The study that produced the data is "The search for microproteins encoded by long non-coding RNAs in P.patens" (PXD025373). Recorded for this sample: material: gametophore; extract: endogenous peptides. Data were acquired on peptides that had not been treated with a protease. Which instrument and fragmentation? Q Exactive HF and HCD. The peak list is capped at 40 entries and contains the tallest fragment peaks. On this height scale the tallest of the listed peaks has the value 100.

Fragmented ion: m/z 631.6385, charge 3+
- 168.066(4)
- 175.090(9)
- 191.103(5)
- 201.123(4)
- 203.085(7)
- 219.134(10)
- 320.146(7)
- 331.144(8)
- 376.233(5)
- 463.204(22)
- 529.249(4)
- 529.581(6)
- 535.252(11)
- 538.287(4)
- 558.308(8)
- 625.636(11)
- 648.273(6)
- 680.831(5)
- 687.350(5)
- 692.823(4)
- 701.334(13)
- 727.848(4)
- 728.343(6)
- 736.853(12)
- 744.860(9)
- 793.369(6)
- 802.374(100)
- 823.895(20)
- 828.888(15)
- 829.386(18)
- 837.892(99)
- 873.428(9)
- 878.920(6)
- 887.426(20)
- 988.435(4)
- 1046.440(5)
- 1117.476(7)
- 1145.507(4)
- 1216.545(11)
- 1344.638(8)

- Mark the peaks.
  - 175.090: a2
- 201.123: y2-H2O
- 203.085: b2
- 219.134: y2
- 331.144: b3
- 558.308: b5
- 625.636: prec-H2O(3+)
- 680.831: b12(2+)
- 687.350: b6
- 744.860: b13(2+)
- 793.369: b14-H2O(2+)
- 802.374: b14(2+)
- 828.888: b15-H2O(2+)
- 829.386: b15-NH3(2+)
- 837.892: b15(2+)
- 878.920: b16-NH3(2+)
- 887.426: b16(2+)

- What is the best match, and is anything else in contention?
  AMQKVEGTERETQDAVT
Probability correct: 0.99

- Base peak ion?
  Ion: b14(2+). m/z: 802.374. Corresponds to the first 14 residues (AMQKVEGTERETQD), charge 2+.

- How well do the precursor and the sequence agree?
  The theoretical value, m/z 631.6388, yields a relative error of -0.5 ppm.